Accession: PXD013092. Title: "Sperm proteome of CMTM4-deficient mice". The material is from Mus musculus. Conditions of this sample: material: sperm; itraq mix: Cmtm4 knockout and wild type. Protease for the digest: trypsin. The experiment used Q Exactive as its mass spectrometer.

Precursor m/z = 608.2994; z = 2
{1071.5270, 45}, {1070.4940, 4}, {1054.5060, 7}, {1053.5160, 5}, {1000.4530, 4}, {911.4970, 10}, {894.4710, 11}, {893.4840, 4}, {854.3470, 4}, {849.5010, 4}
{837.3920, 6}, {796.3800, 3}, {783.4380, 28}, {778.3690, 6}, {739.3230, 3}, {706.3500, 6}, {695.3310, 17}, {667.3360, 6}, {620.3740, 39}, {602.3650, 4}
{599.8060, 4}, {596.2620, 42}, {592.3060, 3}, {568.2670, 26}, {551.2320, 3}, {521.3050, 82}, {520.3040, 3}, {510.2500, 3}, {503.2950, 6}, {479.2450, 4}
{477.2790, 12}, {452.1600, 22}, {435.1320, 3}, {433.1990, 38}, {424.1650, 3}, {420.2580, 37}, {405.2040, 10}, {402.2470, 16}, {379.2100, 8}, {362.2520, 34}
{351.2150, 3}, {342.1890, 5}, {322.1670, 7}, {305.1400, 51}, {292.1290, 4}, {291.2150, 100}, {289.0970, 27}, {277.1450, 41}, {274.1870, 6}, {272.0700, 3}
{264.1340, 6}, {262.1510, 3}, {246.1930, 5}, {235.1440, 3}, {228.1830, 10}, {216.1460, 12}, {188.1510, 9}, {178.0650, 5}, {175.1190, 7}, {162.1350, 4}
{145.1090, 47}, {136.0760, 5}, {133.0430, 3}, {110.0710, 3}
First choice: (itraq4)-AYMNDDAK(itraq4)
Chance of being right: 99%
Modifications: an iTRAQ 4-plex tag on the N-terminus and an iTRAQ 4-plex tag on K8 | Molecular formula: C46[13C]6H82N12[15N]2O17S | Theoretical neutral mass: 1214.5845 Da | Error: -0.2 ppm | Matched intensity: 28% | Bond coverage: 7 of 7 | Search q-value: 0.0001 | From protein: Acrosomal protein SP-10 (Acrv1, P50289) | Position in protein: 190-197 | Precursor neutral mass: 1214.584 Da | Specificity: one end was not made by the enzyme | Stretches of unproven order: none
Explained peaks: 136.0760 immonium Y, 145.1090 intact tag, 188.1510 a1, 216.1460 b1, 274.1870 y1-NH3, 291.2150 y1, 351.2150 a2, 362.2520 y2, 379.2100 b2, 477.2790 y3, 510.2500 b3, 592.3060 y4, 706.3500 y5, 739.3230 b5, 837.3920 y6, 854.3470 b6, 1000.4530 y7